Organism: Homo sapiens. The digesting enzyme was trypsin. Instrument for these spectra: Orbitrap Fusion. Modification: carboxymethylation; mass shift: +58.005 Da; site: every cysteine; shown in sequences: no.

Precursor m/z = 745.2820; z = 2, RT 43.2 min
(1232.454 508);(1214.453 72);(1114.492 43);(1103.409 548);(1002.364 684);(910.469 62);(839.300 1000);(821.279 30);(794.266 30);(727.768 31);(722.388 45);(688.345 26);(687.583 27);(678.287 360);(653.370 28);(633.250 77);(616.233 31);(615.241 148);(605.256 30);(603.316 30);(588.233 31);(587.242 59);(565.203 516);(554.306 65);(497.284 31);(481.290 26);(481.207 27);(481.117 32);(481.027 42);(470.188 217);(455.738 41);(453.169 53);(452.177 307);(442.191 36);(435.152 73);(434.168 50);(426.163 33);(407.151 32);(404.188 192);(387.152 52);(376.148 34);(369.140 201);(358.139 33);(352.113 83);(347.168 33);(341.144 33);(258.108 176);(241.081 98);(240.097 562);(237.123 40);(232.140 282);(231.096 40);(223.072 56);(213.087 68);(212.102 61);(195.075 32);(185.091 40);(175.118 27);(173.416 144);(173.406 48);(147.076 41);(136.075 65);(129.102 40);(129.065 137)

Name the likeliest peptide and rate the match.
EQETYCICGN[Deamidated]GR [very strong]

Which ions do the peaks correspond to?
136.075 → immonium Y
175.118 → y1
213.087 → internal-ET-H2O
231.096 → internal-ET
232.140 → y2
240.097 → b2-H2O
241.081 → b2-NH3
258.108 → b2
347.168 → y3
369.140 → b3-H2O
387.152 → b3
404.188 → y4
470.188 → b4-H2O
565.203 → y5
633.250 → b5-H2O
678.287 → y6
794.266 → b6-H2O
839.300 → y7
1002.364 → y8
1103.409 → y9
1214.453 → y10-H2O
1232.454 → y10

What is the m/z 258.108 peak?
Peak at m/z 258.108, assigned b2: the first 2 residues (EQ), charge 1+.

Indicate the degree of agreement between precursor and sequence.
theoretical_mz=745.2821; error=-0.2 ppm.